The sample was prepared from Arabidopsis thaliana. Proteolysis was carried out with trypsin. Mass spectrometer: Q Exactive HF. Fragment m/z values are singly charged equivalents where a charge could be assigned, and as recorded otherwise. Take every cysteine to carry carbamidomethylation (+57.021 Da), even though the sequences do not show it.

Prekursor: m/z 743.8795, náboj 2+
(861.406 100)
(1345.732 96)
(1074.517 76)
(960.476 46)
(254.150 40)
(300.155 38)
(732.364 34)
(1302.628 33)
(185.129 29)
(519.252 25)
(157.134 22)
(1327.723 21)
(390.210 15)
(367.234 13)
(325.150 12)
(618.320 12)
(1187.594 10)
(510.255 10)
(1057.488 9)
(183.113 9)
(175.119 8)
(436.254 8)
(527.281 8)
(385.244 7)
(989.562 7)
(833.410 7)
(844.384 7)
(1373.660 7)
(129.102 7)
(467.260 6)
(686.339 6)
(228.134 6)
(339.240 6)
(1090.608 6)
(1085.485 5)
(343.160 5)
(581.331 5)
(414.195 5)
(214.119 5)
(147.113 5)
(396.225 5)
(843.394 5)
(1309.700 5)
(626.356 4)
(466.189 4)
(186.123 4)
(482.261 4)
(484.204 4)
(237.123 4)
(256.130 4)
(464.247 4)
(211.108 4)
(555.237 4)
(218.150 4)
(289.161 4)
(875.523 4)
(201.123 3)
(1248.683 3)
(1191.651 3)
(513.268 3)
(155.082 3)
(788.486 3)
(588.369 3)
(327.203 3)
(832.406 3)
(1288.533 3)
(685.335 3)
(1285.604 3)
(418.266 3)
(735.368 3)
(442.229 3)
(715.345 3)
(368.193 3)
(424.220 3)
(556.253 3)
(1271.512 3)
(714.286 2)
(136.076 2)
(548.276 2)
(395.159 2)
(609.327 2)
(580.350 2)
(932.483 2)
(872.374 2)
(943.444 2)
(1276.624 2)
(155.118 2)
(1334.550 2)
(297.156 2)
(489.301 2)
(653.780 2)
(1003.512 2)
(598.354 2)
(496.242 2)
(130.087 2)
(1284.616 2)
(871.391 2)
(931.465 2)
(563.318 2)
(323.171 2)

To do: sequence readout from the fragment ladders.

Precursor: m/z 743.8795; charge: 2+; neutral mass: 1485.744 Da.

Here is the y series, read from the C-terminus and starting from water plus a proton (19.018):
y1 175.119: +156.101 = R
y2 289.161: +114.042 = N
y3 390.210: +101.049 = T
y4 519.252: +129.042 = E
y5 618.320: +99.068 = V
y6 732.364: +114.044 = N
y7 861.406: +129.042 = E
y8 960.476: +99.070 = V
y9 1074.517: +114.041 = N
y10 1187.594: +113.077 = L/I
y11 1302.628: +115.034 = perhaps D
y12 1373.660: +71.032 = A
Interval from the last y ion to the full peptide (MH+): 113.09 = L/I

b series, read from the N-terminus, beginning at a proton (1.007):
b2 185.129: +184.122 = a gap, perhaps A + L/I
b3 300.155: +115.026 = perhaps D
b5 527.281: +227.126 = a gap, perhaps A + R, or L/I + N, or Q + V
b6 626.356: +99.075 = V

These steps get as far as LA(115.026 Da)LNVENVETNR, leaving the gaps open. Leu and Ile weigh the same, so both are written L.

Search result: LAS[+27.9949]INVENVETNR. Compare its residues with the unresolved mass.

The gap of 115.026 is S[+27.9949], calculated 115.027.
Whole peptide: calculated 1485.742 Da, measured 1485.744.

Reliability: 0.90
Peak annotations: 157.134 = a2 | 175.119 = y1 | 185.129 = b2 | 186.123 = internal NV-CO | 214.119 = internal NV | 228.134 = internal IN | 289.161 = y2 | 300.155 = b3 | 325.150 = internal S[+27.9949]IN-H2O | 327.203 = internal INV | 343.160 = internal S[+27.9949]IN | 390.210 = y3 | 414.195 = internal AS[+27.9949]IN | 442.229 = internal S[+27.9949]INV | 510.255 = b5-NH3 | 519.252 = y4 | 527.281 = b5 | 598.354 = a6 | 609.327 = b6-NH3 | 618.320 = y5 | 626.356 = b6 | 732.364 = y6 | 735.368 = prec-NH3++ | 843.394 = y7-H2O | 844.384 = y7-NH3 | 861.406 = y7 | 943.444 = y8-NH3 | 960.476 = y8 | 1057.488 = y9-NH3 | 1074.517 = y9 | 1187.594 = y10 | 1284.616 = y11-H2O | 1285.604 = y11-NH3 | 1302.628 = y11 | 1373.660 = y12